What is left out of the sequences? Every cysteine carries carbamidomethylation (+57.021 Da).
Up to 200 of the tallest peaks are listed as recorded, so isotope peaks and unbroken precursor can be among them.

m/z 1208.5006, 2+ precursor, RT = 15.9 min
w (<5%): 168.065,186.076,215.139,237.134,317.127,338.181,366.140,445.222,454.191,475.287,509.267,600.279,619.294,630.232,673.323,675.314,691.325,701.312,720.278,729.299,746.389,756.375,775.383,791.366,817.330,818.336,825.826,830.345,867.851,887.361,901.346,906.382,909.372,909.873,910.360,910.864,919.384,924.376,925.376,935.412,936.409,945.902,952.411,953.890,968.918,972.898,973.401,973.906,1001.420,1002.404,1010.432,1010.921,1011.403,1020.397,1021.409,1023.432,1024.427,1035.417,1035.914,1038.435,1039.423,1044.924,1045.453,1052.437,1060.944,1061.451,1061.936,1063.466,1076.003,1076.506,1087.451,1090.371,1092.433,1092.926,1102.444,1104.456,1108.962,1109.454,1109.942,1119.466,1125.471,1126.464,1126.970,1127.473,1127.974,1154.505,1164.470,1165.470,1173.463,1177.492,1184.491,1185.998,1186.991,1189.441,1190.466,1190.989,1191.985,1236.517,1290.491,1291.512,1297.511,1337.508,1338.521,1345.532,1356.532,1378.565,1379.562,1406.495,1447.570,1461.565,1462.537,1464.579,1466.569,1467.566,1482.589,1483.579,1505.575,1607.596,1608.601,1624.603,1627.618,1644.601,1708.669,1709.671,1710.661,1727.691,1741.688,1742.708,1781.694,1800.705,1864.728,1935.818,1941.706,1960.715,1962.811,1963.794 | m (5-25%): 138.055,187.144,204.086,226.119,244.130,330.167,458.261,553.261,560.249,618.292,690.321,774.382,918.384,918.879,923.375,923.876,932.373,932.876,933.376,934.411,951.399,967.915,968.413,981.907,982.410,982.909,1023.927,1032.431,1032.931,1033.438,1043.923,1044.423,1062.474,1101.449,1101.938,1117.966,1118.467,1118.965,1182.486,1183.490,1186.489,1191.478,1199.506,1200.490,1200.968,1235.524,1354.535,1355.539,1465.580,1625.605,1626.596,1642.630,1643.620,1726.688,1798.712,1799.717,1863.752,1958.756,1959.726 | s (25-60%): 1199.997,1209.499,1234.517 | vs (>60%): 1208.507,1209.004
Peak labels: 454.191 is y4, 553.261 is y5 +V, 690.321 is y6 +H, 791.366 is y7 +T, 951.399 is y8 +C, 1038.435 is y9 +S, 1125.471 is y10 +S, 1182.486 is y11 +G, 1297.511 is y12 +D, 1354.535 is y13 +G, 1482.589 is y14 +Q, 1642.630 is y15 +C, 1741.688 is y16 +V, 1798.712 is y17 +G, 1958.756 is y18 +C, 1043.923 is y19(2+) +K, 215.139 is b2 +TL, 330.167 is b3 +D, 458.261 is b4 +K, 618.292 is b5 +C, 675.314 is b6 +G, 774.382 is b7 +V, 934.411 is b8 +C, 1062.474 is b9 +Q, 1234.517 is b11 +GD, 1378.565 is b13 +GS, 1726.688 is b16 +SCT, 1863.752 is b17 +H, 932.373 is b17(2+), 1962.811 is b18 +V, 981.907 is b18(2+), 1032.431 is b19(2+) +T, 1060.944 is b20(2+) +G, 1117.966 is b21(2+) +N, 1021.409 is y9-NH3, 1164.470 is y11-H2O, 1337.508 is y13-NH3, 1464.579 is y14-H2O, 1624.603 is y15-H2O, 1781.694 is y17-NH3, 1941.706 is y18-NH3, 1035.417 is y19-NH3(2+), 1092.433 is y20-H2O(2+), 1092.926 is y20-NH3(2+), 600.279 is b5-H2O, 756.375 is b7-H2O, 1045.453 is b9-NH3, 1708.669 is b16-H2O, 1709.671 is b16-NH3, 923.375 is b17-H2O(2+), 972.898 is b18-H2O(2+), 973.401 is b18-NH3(2+), 1023.432 is b19-H2O(2+), 1023.927 is b19-NH3(2+), 1052.437 is b20-NH3(2+), 1108.962 is b21-H2O(2+), 1109.454 is b21-NH3(2+), 187.144 is a2, 746.389 is a7, 1199.506 is prec-H2O(2+), 1199.997 is prec-NH3(2+), 1208.507 is prec(2+), 237.134 is HV internal, 244.130 is DK internal, 317.127 is CGV internal, 338.181 is THV internal, 445.222 is KCGV internal, 619.294 is b5 13C, 691.325 is y6 13C, 775.383 is b7 13C, 923.876 is b17-H2O(2+) 13C, 924.376 is b17-H2O(2+) 13C2, 932.876 is b17(2+) 13C, 933.376 is b17(2+) 13C2, 935.412 is b8 13C, 936.409 is b8 13C2, 973.906 is b18-NH3(2+) 13C, 982.410 is b18(2+) 13C, 982.909 is b18(2+) 13C2, 1024.427 is b19-NH3(2+) 13C, 1032.931 is b19(2+) 13C, 1033.438 is b19(2+) 13C2, 1035.914 is y19-NH3(2+) 13C, 1044.423 is y19(2+) 13C, 1044.924 is y19(2+) 13C2, 1061.451 is b20(2+) 13C, 1118.467 is b21(2+) 13C, 1118.965 is b21(2+) 13C2, 1119.466 is b21(2+) 13C3, 1165.470 is y11-H2O 13C, 1183.490 is y11 13C, 1184.491 is y11 13C2, 1200.490 is prec-NH3(2+) 13C, 1209.004 is prec(2+) 13C, 1209.499 is prec(2+) 13C2, 1235.524 is b11 13C, 1236.517 is b11 13C2, 1338.521 is y13-NH3 13C, 1355.539 is y13 13C, 1356.532 is y13 13C2, 1379.562 is b13 13C, 1643.620 is y15 13C, 1710.661 is b16-NH3 13C, 1727.691 is b16 13C, 1799.717 is y17 13C
Assignment: TLDKCGVCQGDGSSCTHVTGNY
Conf.: near certain
Monoisotopic mass: 2414.9889 Da
Intensity explained: 75%
Bond coverage: 20 of 21
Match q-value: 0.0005
Cleavage: one end was not made by the enzyme
Order not shown by the fragments: T1-L2

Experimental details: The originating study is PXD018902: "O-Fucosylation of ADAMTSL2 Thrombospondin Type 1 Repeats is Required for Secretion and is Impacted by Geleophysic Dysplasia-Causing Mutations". This one is from Mus musculus. Sample details: strain: HEK293T (expression host); material: purified recombinant ADAMTSL2-Myc-6xHis protein. Proteins were proteolysed with chymotrypsin. Instrument = Q Exactive; fragmentation = HCD.